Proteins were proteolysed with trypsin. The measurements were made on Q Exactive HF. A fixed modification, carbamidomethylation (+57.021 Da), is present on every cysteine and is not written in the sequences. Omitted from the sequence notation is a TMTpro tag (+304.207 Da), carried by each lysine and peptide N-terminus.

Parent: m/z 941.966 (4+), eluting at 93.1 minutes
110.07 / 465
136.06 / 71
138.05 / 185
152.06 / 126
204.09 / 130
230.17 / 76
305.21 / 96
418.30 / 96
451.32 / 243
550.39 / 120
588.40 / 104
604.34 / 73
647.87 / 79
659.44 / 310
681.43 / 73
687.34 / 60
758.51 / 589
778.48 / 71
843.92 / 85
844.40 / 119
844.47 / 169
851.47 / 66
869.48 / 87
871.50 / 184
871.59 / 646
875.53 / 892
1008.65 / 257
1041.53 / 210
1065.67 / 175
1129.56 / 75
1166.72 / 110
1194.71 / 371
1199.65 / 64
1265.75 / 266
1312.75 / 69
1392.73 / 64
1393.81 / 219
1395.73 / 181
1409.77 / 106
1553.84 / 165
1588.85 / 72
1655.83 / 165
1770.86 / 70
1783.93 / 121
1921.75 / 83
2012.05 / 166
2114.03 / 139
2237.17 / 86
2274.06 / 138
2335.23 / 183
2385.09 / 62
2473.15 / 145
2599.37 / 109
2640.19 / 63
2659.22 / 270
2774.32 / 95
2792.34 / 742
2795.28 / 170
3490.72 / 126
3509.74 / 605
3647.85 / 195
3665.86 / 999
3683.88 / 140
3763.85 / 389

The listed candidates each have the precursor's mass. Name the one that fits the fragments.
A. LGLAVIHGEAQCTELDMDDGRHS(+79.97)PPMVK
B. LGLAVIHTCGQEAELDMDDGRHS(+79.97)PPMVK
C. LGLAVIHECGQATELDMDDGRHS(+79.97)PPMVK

LGLAVIHGEAQCTELDMDDGRHS(+79.97)PPMVK, listed as A. The b and y ions that match come to 20 for A, 15 for B and 16 for C.

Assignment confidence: 99%
Identified fragments:
- y(1), 451.32
- y(2), 550.39
- y(3), 681.43
- y(4), 778.48
- y(5), 875.53
- y(9), 1392.73
- b(1), 418.30
- b(3), 588.40
- b(4), 659.44
- b(5), 758.51
- b(6), 871.59
- b(7), 1008.65
- b(8), 1065.67
- b(9), 1194.71
- b(10), 1265.75
- b(11), 1393.81
- b(12), 1553.84
- b(14), 1783.93
- b(16), 2012.05
- b(18)++, 1129.56
- y(9)-H3PO4++, 647.87
- y(10)-H3PO4, 1409.77
- y(12)-H3PO4, 1655.83
- y(13)-H3PO4, 1770.86
- y(16)-H3PO4, 2114.03
- y(17)-H3PO4, 2274.06
- y(19)-H3PO4, 2473.15
- y(21)-H3PO4, 2659.22
- b(23)-H3PO4, 2792.34
- a(9), 1166.72
- imm H, 110.07
- whole tag, 305.21